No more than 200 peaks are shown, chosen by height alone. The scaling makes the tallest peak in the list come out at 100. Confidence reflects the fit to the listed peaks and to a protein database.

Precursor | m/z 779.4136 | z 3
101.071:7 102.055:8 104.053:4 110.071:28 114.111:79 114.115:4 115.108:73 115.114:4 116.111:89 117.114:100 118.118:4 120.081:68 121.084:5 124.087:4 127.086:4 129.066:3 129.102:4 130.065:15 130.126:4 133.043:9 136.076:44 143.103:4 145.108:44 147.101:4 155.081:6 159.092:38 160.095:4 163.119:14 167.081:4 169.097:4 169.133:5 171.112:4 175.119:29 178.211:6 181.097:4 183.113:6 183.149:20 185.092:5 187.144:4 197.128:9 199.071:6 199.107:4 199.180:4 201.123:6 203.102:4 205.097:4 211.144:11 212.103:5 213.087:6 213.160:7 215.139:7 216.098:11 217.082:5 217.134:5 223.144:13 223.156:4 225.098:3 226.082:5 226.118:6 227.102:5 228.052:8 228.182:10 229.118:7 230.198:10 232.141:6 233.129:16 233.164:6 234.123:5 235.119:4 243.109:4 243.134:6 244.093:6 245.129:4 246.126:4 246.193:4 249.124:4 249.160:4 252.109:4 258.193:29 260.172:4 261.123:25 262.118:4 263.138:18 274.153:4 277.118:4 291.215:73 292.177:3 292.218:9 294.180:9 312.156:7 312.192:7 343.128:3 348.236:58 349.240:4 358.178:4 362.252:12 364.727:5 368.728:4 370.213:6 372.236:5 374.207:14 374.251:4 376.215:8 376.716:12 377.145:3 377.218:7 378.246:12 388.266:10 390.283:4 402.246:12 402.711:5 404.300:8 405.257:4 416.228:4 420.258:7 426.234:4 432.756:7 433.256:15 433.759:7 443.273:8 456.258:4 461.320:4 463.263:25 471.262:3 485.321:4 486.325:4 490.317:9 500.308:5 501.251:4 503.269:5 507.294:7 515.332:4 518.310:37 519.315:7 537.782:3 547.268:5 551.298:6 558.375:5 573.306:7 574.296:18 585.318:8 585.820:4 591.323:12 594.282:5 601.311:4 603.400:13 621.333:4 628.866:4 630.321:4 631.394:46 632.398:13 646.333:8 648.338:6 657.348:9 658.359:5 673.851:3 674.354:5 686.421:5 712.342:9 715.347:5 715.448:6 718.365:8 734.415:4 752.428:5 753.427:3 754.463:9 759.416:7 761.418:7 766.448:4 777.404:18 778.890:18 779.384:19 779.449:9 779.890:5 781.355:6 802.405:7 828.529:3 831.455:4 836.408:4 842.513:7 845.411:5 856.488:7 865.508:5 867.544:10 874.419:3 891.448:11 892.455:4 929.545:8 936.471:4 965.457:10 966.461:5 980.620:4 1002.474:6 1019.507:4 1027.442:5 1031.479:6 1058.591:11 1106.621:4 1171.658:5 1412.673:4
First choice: (itraq4)-IPYLPITNFNQNWQDGK(itraq4)
Estimated probability: 99%
PTMs: an iTRAQ 4-plex tag on the N-terminus and an iTRAQ 4-plex tag on K17 | Explained intensity: 55% | Bond coverage: 10 of 16 | Order not fixed by the main ion series: P2-Y3, P5-N10
Peak identities:
m/z 291.215: y1
m/z 348.236: y2
m/z 463.263: y3
m/z 591.323: y4
m/z 777.404: y5
m/z 891.448: y6
m/z 1019.507: y7
m/z 258.193: b1
m/z 518.310: b3
m/z 631.394: b4
m/z 573.306: y4-H2O
m/z 574.296: y4-NH3
m/z 874.419: y6-NH3
m/z 1002.474: y7-NH3
m/z 501.251: y7-H2O^2+
m/z 230.198: a1
m/z 490.317: a3
m/z 603.400: a4
m/z 183.149: int. LP-CO
m/z 187.144: int. IT-CO
m/z 197.128: int. IT-H2O
m/z 211.144: int. LP
m/z 215.139: int. IT
m/z 216.098: int. TN
m/z 233.129: int. PY-CO
m/z 234.123: int. NF-CO
m/z 243.109: int. NQ
m/z 244.093: int. QD
m/z 261.123: int. PY
m/z 262.118: int. NF
m/z 294.180: int. PIT-H2O
m/z 312.192: int. PIT
m/z 374.207: int. PYL
m/z 426.234: int. PITN
m/z 471.262: int. PYLP
m/z 101.071: imm. Q
m/z 120.081: imm. F
m/z 136.076: imm. Y
m/z 159.092: imm. W
m/z 145.108: cleaved tag
m/z 114.111: tag reporter
m/z 114.115: tag reporter
m/z 115.108: tag reporter
m/z 115.114: tag reporter
m/z 116.111: tag reporter
m/z 117.114: tag reporter
m/z 118.118: tag reporter isotope
m/z 121.084: imm. F isotope
m/z 160.095: imm. W isotope
m/z 292.218: y1 isotope
m/z 349.240: y2 isotope
m/z 519.315: b3 isotope
m/z 632.398: b4 isotope
m/z 892.455: y6 isotope

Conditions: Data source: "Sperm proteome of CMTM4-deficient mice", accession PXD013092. Sample origin: Mus musculus. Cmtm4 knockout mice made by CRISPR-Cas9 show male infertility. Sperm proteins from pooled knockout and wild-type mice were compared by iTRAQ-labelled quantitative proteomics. Experimental condition: material: sperm; itraq mix: Cmtm4 knockout and wild type. The digesting enzyme was trypsin. Acquired on Q Exactive.